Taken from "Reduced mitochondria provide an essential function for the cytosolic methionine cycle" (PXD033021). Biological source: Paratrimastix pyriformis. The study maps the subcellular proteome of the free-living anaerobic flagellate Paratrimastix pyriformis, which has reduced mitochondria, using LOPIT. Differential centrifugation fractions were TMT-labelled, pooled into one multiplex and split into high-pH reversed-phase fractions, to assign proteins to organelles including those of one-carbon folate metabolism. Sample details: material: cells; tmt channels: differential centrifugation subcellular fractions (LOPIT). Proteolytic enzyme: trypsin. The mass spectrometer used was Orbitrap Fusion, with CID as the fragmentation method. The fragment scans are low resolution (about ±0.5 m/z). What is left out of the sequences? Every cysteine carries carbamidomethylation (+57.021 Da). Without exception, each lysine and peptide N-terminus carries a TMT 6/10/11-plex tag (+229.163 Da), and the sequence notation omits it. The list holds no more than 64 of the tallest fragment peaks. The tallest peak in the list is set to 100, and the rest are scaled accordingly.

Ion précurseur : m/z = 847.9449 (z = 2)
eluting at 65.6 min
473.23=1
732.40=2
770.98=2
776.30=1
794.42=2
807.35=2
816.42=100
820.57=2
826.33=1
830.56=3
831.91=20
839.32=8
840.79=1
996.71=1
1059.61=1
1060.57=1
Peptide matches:
* ATAYGTM[Oxidation]YGASK [90%]
Chemical formula: C69[13C]8H121N15[15N]2O23S | Monoisotopic mass: 1693.8751 Da | Mass error: +0.1 ppm | Share of listed intensity explained: 1% | Cleavages seen: 1 of 11 | Protein match: Oxidoreductase (PAPYR_10855, A0ABQ8U529)
Peaks accounted for: 794.42 b6